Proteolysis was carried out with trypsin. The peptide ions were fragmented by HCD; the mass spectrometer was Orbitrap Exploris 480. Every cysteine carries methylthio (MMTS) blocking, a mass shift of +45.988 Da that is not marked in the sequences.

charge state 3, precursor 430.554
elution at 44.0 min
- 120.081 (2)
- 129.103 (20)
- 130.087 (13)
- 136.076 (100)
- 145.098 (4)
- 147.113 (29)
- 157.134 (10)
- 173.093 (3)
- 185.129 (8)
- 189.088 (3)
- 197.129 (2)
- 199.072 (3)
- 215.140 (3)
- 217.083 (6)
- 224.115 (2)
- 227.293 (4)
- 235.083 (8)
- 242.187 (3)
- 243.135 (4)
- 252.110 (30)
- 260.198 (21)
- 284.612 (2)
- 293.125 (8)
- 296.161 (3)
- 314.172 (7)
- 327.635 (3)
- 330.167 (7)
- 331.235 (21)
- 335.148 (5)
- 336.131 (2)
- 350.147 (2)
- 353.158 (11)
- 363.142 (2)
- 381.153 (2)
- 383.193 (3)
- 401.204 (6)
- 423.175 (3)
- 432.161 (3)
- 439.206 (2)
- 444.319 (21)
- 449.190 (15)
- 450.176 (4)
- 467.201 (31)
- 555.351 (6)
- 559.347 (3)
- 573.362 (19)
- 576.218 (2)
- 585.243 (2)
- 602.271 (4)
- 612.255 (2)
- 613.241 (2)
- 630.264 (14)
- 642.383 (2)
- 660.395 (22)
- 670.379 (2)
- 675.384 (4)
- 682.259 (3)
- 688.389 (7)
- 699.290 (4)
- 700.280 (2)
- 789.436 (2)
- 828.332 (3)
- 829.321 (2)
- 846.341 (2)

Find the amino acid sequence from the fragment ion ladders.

Precursor m/z 430.554, charge 3+, neutral mass 1288.640 Da.

y series, reading in from the C-terminus, initial value water plus a proton (19.018):
y1 147.113: +128.095 = K
y2 260.198: +113.085 = L/I
y3 331.235: +71.037 = A
y4 444.319: +113.084 = L/I
y5 573.362: +129.043 = E
y6 660.395: +87.033 = S
Spacing between the final y ion and MH+: 629.25 = an unassigned stretch

b series, N-terminal end first, starting from the mass of a proton (1.007):
b2 252.110: +251.103 = a gap (could be H + N, in either order)
b3 353.158: +101.048 = T
b4 467.201: +114.043 = N
b5 630.264: +163.063 = Y
b7 846.341: +216.077 = a gap (could be D + T, or E + S, in either order)

From these steps alone: <251.103>TNYSELALK. Each L may be isoleucine.

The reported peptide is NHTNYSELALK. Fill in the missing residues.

Gap 251.103 -> NH (251.102)
The whole peptide comes to 1288.641 Da, against 1288.640 measured.

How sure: high, 99%
Assignments: [(147.113, "y1"), (260.198, "y2"), (331.235, "y3"), (444.319, "y4"), (573.362, "y5"), (660.395, "y6"), (252.110, "b2"), (353.158, "b3"), (467.201, "b4"), (630.264, "b5"), (846.341, "b7"), (129.103, "y1-H2O"), (130.087, "y1-NH3"), (242.187, "y2-H2O"), (555.351, "y5-H2O"), (642.383, "y6-H2O"), (235.083, "b2-NH3"), (335.148, "b3-H2O"), (336.131, "b3-NH3"), (449.190, "b4-H2O"), (450.176, "b4-NH3"), (612.255, "b5-H2O"), (613.241, "b5-NH3"), (699.290, "b6-H2O"), (350.147, "b6-H2O 2+"), (828.332, "b7-H2O"), (829.321, "b7-NH3"), (224.115, "a2"), (439.206, "a4"), (602.271, "a5"), (157.134, "int(LA-CO)"), (185.129, "int(LA)"), (189.088, "int(SE-CO)"), (199.072, "int(SE-H2O)"), (215.140, "int(EL-CO)"), (217.083, "int(SE)"), (243.135, "int(EL)"), (296.161, "int(ELA-H2O)"), (314.172, "int(ELA)"), (330.167, "int(SEL)"), (401.204, "int(SELA)"), (136.076, "imm(Y)")]